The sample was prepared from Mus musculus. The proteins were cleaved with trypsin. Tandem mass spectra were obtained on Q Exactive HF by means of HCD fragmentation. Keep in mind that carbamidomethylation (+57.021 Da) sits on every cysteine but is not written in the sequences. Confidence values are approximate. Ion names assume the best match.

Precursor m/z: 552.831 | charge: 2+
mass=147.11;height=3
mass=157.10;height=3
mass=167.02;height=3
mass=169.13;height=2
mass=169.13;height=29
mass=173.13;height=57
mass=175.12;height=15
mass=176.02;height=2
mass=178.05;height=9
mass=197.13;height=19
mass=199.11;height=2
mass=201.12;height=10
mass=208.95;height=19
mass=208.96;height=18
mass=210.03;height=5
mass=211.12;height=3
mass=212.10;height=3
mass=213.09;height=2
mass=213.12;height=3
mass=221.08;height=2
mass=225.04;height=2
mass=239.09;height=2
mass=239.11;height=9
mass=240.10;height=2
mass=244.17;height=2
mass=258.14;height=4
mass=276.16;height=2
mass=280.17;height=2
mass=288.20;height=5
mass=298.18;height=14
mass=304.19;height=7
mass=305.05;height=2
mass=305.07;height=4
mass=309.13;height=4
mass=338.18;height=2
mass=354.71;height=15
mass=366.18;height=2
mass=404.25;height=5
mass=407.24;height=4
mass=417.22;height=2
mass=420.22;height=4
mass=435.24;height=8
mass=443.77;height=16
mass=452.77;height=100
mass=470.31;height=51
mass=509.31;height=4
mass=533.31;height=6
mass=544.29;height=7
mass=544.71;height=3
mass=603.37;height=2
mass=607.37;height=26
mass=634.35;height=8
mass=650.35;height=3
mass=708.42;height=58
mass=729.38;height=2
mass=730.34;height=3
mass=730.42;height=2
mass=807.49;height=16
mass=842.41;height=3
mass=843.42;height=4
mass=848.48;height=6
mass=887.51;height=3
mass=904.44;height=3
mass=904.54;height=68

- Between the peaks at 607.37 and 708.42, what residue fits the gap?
  gap=101.05; residue=threonine (T); residue mass=101.05

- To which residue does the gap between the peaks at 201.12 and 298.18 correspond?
  The residue matching the gap of 97.06 is proline (P), residue mass 97.05.

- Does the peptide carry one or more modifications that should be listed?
  No, none.

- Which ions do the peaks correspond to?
  175.12 y1, 470.31 y4, 607.37 y5, 304.19 y5²⁺, 708.42 y6, 354.71 y6²⁺, 807.49 y7, 404.25 y7²⁺, 904.54 y8, 452.77 y8²⁺, 509.31 y9²⁺, 201.12 b2, 298.18 b3, 887.51 y8-NH3, 443.77 y8-H2O²⁺, 280.17 b3-H2O, 173.13 a2, 169.13 internal PV-CO, 197.13 internal PV, 211.12 internal TH-CO, 239.11 internal TH, 338.18 internal VTH, 435.24 internal PVTH

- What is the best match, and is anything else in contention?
  SLPVTHPVVR
How sure: very strong